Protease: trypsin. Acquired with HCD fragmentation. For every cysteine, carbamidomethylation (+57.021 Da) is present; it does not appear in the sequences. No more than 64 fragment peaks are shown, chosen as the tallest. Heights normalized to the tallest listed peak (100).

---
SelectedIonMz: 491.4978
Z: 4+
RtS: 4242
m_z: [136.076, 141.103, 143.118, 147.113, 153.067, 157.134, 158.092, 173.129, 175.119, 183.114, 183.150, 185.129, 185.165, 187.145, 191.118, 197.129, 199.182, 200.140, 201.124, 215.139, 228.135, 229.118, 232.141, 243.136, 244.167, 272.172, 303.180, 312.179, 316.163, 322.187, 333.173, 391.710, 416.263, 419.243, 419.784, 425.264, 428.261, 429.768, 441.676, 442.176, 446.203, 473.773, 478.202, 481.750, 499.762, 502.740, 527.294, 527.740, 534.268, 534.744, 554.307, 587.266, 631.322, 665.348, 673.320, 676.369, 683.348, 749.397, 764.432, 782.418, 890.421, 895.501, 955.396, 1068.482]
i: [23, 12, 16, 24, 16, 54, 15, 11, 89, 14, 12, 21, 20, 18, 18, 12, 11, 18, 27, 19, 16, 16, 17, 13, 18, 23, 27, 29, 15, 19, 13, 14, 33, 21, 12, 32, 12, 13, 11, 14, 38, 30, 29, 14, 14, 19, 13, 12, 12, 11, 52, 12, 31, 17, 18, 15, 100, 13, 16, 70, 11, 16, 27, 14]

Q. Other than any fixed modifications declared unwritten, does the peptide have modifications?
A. Yes, the peptide has oxidation on M1.

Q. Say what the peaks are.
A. y1 = 175.12, y2 = 312.18, y3 = 425.26, y4 = 554.31, y5 = 683.35, y6 = 782.42, y6 2+ = 391.71, y7 = 895.50, b8 = 955.40, b8 2+ = 478.20, b9 = 1068.48, b9 2+ = 534.74, y1-NH3 = 158.09, y5-H2O 2+ = 333.17

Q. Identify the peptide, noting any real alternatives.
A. M[+15.9949]NVDHEVNLLVEEIHR
Probability: 99%

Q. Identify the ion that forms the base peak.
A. The ion at m/z 683.348 is y5, corresponding to the last 5 residues (EEIHR), charge 1+.

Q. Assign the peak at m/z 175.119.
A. Ion: y1. m/z: 175.119. Corresponds to the last residue (R), charge 1+.